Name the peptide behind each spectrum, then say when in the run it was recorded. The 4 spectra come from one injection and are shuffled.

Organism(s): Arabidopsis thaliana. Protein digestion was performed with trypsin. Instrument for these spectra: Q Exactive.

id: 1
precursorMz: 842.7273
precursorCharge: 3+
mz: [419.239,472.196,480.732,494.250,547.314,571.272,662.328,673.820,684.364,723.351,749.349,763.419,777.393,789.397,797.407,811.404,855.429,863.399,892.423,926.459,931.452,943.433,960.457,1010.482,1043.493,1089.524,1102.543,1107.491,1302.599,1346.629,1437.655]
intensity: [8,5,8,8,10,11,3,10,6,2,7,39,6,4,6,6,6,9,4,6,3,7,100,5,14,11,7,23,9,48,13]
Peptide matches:
1) AAAEEVLQNYSGSVM[Oxidation]PNSDQPFR (0.99)
Matched peaks: 419.239 y3 | 480.732 y8++ | 571.272 b6 | 662.328 y5 | 684.364 b7 | 863.399 y7 | 926.459 b9 | 943.433 y8-NH3 | 960.457 y8 | 1043.493 y9-CH4SO | 1089.524 b10 | 1107.491 y9 | 1302.599 b13-H2O | 1437.655 y13
Eluted at 33.3 min

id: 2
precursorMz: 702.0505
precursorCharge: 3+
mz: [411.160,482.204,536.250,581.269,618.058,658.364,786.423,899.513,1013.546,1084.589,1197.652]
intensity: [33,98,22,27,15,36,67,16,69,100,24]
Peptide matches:
1) [Gln->pyro-Glu]-QNANAVLNVIANLQQQNLR (0.99)
Matched peaks: 411.160 b4 | 482.204 b5 | 581.269 b6 | 658.364 y5 | 786.423 y6 | 899.513 y7 | 1013.546 y8 | 1084.589 y9 | 1197.652 y10
Eluted at 49.5 min

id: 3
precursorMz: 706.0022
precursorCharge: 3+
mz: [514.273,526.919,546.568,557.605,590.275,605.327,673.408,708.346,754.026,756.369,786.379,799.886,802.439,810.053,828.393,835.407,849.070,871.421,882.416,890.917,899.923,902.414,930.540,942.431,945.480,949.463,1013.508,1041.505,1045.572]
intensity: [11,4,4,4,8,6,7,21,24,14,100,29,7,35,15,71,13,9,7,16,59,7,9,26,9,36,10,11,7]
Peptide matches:
1) SMVEASTSDYDKEKLQER (0.99)
Matched peaks: 514.273 y8-H2O++ | 673.408 y5 | 756.369 y12++ | 799.886 y13++ | 802.439 y6 | 835.407 y14++ | 890.917 y15-H2O++ | 899.923 y15++ | 930.540 y7 | 949.463 y16++ | 1045.572 y8
Eluted at 20.1 min

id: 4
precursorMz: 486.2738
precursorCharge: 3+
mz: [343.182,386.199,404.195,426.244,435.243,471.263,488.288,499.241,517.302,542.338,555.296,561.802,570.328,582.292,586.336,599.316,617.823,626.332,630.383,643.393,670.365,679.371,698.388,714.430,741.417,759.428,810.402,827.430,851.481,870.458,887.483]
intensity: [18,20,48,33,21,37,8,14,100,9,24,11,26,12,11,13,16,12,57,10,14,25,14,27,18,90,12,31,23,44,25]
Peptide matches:
1) VKDQVQEILEGAK (0.99)
Matched peaks: 386.199 y4-H2O | 435.243 y8-H2O++ | 471.263 b4 | 517.302 y5 | 570.328 b5 | 630.383 y6 | 670.365 y12-H2O++ | 679.371 y12++ | 698.388 b6 | 741.417 y7-H2O | 759.428 y7 | 810.402 b7-NH3 | 827.430 b7 | 870.458 y8-NH3 | 887.483 y8
Eluted at 26.5 min